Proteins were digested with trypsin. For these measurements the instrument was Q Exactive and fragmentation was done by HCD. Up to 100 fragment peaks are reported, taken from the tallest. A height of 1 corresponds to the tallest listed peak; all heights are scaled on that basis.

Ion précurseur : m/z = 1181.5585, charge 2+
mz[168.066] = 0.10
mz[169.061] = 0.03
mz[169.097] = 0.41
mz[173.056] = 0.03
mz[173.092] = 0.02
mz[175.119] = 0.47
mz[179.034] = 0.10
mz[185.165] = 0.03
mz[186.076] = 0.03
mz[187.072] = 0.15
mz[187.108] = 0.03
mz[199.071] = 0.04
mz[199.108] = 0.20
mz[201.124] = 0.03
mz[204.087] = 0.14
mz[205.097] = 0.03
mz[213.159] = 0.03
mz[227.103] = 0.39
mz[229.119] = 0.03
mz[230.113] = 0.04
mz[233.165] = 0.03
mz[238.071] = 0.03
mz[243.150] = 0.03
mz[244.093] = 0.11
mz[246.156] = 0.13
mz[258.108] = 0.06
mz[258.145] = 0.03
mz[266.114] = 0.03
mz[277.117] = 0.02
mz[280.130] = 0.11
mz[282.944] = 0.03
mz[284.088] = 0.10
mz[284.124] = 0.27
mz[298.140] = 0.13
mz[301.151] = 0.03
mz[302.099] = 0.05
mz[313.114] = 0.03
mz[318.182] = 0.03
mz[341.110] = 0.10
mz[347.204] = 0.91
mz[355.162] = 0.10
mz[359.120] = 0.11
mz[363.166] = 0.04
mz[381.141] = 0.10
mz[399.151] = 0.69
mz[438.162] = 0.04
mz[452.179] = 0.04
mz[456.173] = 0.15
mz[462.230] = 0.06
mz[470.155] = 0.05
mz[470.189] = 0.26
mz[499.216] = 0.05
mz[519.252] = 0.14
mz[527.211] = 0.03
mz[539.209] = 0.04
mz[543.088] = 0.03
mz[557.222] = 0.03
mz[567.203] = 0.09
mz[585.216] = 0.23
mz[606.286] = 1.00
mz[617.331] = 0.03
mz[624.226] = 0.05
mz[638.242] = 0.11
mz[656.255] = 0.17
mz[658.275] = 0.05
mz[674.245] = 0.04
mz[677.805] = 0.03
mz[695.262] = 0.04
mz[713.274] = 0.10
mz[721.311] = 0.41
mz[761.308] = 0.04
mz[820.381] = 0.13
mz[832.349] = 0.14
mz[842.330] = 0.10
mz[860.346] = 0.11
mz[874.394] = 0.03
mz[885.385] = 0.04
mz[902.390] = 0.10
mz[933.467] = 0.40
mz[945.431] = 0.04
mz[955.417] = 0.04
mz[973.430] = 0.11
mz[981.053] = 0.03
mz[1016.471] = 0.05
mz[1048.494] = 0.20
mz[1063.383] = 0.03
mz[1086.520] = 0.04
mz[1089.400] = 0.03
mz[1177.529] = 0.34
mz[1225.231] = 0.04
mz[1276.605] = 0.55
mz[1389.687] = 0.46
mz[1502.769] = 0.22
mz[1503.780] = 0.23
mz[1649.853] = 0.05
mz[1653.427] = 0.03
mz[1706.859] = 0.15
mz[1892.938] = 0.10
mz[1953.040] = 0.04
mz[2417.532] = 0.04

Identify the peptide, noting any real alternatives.
  APEGDGEGFLIVEDLVDSGDTAR - near certain

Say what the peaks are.
175.119 (y1), 246.156 (y2), 347.204 (y3), 462.230 (y4), 519.252 (y5), 606.286 (y6), 721.311 (y7), 820.381 (y8), 933.467 (y9), 1048.494 (y10), 1177.529 (y11), 1276.605 (y12), 1389.687 (y13), 1502.769 (y14), 1649.853 (y15), 1706.859 (y16), 1892.938 (y18), 169.097 (b2), 298.140 (b3), 355.162 (b4), 470.189 (b5), 527.211 (b6), 656.255 (b7), 713.274 (b8), 860.346 (b9), 973.430 (b10), 1086.520 (b11), 280.130 (b3-H2O), 452.179 (b5-H2O), 638.242 (b7-H2O), 695.262 (b8-H2O), 842.330 (b9-H2O), 955.417 (b10-H2O), 499.216 (a6), 832.349 (a9), 945.431 (a10), 169.061 (EG-H2O internal), 173.056 (GD internal), 173.092 (TA internal), 185.165 (IV-CO internal), 187.072 (EG internal), 199.108 (PE-CO internal), 201.124 (VE-CO internal), 205.097 (GF internal), 213.159 (IV internal), 227.103 (PE internal), 229.119 (VE internal), 244.093 (GEG internal), 266.114 (PEG-H2O internal), 284.088 (EGD-H2O internal), 284.124 (PEG internal), 302.099 (EGD internal), 318.182 (GFL internal), 359.120 (EGDG internal), 399.151 (PEGD internal), 456.173 (PEGDG internal), 585.216 (PEGDGE internal), 1503.780 (y14 13C)

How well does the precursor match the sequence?
The m/z calculates to 1181.5559, so the error is +2.2 ppm.

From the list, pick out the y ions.
y1, y2, y3, y4, y5, y6, y7, y8, y9, y10, y11, y12, y13, y14, y15, y16 and y18.

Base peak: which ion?
Ion: y6. m/z: 606.286. Corresponds to the last 6 residues (SGDTAR), charge 1+.